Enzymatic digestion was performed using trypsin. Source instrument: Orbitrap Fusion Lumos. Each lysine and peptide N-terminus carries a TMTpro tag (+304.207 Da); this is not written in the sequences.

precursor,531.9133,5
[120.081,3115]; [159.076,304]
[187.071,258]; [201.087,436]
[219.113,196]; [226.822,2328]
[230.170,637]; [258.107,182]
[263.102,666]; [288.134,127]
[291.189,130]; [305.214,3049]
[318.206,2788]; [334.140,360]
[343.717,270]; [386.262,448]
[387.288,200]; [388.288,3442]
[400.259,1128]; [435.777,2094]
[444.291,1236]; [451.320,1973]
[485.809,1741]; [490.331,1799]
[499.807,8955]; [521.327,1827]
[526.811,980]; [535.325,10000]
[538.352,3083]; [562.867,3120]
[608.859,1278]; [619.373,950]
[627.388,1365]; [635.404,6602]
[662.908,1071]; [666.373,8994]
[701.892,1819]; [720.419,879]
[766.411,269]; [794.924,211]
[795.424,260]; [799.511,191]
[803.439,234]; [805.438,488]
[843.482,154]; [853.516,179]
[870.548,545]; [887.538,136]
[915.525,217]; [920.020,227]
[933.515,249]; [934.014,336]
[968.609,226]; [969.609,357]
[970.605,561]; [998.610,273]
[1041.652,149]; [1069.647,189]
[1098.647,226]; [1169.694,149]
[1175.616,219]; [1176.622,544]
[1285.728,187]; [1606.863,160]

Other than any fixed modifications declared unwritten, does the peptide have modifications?
No.

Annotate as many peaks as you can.
y1 +K (451.32), y2 +S (538.35), y3 +P (635.40), y3²⁺ (318.21), y5²⁺ +GK (562.87), y6²⁺ +E (627.39), y7²⁺ +A (662.91), y8²⁺ +D (720.42), b4²⁺ (343.72), b5 +I (799.51), b5²⁺ (400.26), b6 +A (870.55), b6²⁺ (435.78), b7 +Q (998.61), b7²⁺ (499.81), b8 +A (1069.65), b8²⁺ (535.33), b9²⁺ +F (608.86), b10²⁺ +D (666.37), b11²⁺ +A (701.89), b12²⁺ +E (766.41), b13²⁺ +G (794.92), y2-NH3 (521.33), y12-H2O²⁺ (920.02), b6-NH3 (853.52), b8-NH3²⁺ (526.81), a7 (970.61), a8 (1041.65), int DA-CO (159.08), int DA (187.07), int AE (201.09), int AF (219.11), int AEG (258.11), int FD (263.10), int AFD (334.14), int GK (490.33), int EGK (619.37), imm. F (120.08), tag ion (305.21), b13²⁺ isotope (795.42)

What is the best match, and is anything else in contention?
RGPAIAQAFDAEGKPSK
Confidence: 99%

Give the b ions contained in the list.
b4, b5, b6, b7, b8, b9, b10, b11, b12 and b13.